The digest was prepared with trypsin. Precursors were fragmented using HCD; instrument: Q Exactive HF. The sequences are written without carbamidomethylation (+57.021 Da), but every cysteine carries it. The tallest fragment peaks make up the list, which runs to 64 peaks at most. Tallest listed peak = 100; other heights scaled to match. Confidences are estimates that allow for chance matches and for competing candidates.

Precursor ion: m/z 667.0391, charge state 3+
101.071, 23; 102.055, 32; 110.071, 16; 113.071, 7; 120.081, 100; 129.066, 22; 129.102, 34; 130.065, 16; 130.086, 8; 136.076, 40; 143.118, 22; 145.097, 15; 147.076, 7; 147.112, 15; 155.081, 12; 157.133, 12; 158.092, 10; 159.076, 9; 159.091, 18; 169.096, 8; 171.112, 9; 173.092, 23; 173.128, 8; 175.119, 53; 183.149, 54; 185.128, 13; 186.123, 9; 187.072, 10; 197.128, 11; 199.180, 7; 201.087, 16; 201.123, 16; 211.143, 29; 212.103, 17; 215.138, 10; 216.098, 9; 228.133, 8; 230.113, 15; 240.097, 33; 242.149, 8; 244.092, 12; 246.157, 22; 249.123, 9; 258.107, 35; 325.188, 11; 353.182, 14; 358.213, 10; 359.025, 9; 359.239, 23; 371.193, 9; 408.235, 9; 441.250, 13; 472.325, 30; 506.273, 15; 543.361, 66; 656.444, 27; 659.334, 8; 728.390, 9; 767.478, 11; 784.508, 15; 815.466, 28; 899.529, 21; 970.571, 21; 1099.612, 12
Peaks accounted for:
| m/z | ion |
|---|---|
| 101.071 | Imm-Q |
| 102.055 | a1 |
| 120.081 | Imm-F |
| 145.097 | internal TA-CO |
| 155.081 | internal TA-H2O |
| 157.133 | internal LA-CO |
| 158.092 | y1-NH3 |
| 159.076 | internal AD-CO |
| 173.092 | internal TA |
| 175.119 | y1 |
| 183.149 | internal LP-CO |
| 185.128 | internal LA |
| 187.072 | internal AD |
| 201.087 | internal AE |
| 211.143 | internal LP |
| 216.098 | internal DQ-CO |
| 230.113 | a2 |
| 240.097 | b2-H2O |
| 242.149 | internal QL |
| 244.092 | internal DQ |
| 246.157 | y2 |
| 249.123 | internal FT |
| 258.107 | b2 |
| 353.182 | b3-H2O |
| 358.213 | internal PIF |
| 359.239 | y3 |
| 371.193 | b3 |
| 472.325 | y4 |
| 543.361 | y5 |
| 656.444 | y6 |
| 728.390 | b6 |
| 767.478 | y7-NH3 |
| 784.508 | y7 |
| 899.529 | y8 |
| 970.571 | y9 |
| 1099.612 | y10 |
Best hit: EQLPIFTAEADQLALLAR
Certainty: 0.90
Alternatives: none
Mods: none
Molecular formula: C90H147N23O28
Monoisotopic mass: 1998.0786 Da
Explained intensity: 67%
Bonds covered: 13 of 17
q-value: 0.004
Residues the ladder does not order: E1-Q2, P4-F6, T7-A8